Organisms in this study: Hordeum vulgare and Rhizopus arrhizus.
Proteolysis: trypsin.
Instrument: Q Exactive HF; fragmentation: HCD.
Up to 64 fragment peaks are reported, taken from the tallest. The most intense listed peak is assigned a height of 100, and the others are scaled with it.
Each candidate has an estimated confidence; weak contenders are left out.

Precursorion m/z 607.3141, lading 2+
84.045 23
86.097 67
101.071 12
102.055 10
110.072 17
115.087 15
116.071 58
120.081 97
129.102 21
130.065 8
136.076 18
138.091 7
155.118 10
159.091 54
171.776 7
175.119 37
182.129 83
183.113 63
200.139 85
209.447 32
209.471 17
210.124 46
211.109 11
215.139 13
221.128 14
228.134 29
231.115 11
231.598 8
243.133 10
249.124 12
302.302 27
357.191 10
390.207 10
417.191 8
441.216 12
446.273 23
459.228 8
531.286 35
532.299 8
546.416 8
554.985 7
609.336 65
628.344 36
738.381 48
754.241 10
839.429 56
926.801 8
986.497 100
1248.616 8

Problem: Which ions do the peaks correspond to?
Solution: {"175.119": "y1 +R", "446.273": "y4 +SAL", "609.336": "y5 +Y", "738.381": "y6 +E", "839.429": "y7 +T", "986.497": "y8 +F", "228.134": "b2 +QV", "210.124": "b2-H2O", "211.109": "b2-NH3", "357.191": "b3-H2O", "459.228": "b4-NH3", "101.071": "a1", "200.139": "a2", "221.128": "internal-FT-CO", "231.115": "internal-FT-H2O", "249.124": "internal-FT", "84.045": "imm. E-H2O", "86.097": "imm. L/I", "102.055": "imm. E", "120.081": "imm. F", "136.076": "imm. Y"}

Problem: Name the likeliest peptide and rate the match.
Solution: QVFTEYSALR
Certainty: confident

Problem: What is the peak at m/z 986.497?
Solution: The ion at m/z 986.497 is y8, corresponding to the last 8 residues (FTEYSALR), charge 1+.